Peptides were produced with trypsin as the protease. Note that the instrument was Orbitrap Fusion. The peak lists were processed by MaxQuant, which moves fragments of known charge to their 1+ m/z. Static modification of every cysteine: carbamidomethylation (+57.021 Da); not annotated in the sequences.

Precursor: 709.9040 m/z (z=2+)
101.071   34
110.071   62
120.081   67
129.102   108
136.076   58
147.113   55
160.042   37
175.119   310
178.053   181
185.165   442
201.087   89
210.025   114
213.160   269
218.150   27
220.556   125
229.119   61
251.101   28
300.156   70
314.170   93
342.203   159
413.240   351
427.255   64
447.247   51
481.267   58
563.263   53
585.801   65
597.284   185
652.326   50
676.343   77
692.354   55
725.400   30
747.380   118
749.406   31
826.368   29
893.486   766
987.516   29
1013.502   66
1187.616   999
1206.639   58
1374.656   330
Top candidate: LVEAIPAHEQLAK
Reliability: tentative
Competing matches: LVEALPAHEQLAK (tentative)
I/L variants: identical fragment masses.
Peak labels (first sequence): immonium Q (101.071), immonium H (110.071), y1-H2O (129.102), y1 (147.113), a2 (185.165), b2 (213.160), y2 (218.150), internal VEA (300.156), internal EAI (314.170), b3 (342.203), b4 (413.240), y8²⁺ (447.247), internal PAHEQL (676.343), y6 (725.400), y8 (893.486)